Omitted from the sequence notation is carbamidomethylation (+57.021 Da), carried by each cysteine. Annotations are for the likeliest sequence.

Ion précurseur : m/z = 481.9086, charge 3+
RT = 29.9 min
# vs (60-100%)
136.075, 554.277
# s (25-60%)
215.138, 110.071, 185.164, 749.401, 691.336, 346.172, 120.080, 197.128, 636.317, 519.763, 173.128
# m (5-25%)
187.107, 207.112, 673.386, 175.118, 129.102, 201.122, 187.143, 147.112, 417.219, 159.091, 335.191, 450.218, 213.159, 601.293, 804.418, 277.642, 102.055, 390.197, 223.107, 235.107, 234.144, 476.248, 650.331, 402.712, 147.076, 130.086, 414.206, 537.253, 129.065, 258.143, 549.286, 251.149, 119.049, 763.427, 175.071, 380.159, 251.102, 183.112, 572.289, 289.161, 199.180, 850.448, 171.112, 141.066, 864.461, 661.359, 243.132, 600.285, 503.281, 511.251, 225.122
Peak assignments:
y(1)	175.118
y(2)	289.161
y(3)	417.219
y(4)	554.277
y(4)++	277.642
y(5)	691.336
y(5)++	346.172
y(6)	804.418
y(6)++	402.712
y(7)++	476.248
y(8)++	519.763
y(9)++	601.293
b(2)	243.132
y(4)-NH3	537.253
y(8)-NH3++	511.251
b(2)-H2O	225.122
a(1)	102.055
a(2)	215.138
internal SF-CO	207.112
internal YS-CO	223.107
internal SF	235.107
internal YS	251.102
internal LH	251.149
imm. H	110.071
imm. F	120.080
imm. Y	136.075
Rank 1: ELYSFLHHQNR
Confidence: 99%
PTMs: none
Molecular formula: C65H94N20O18
Share of listed intensity explained: 53%
Cleavages seen: 9 of 10
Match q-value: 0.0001
Protein match: Uridylate-specific endoribonuclease (ENDOU, P21128)
Taxon: Homo sapiens
Neutral mass: 1442.704 Da

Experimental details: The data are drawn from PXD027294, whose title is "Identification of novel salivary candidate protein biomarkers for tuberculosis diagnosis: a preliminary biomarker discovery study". The sample material stems from Homo sapiens. Experimental condition: material: saliva. Protein cleavage by trypsin. Run on Q Exactive, fragmented with HCD.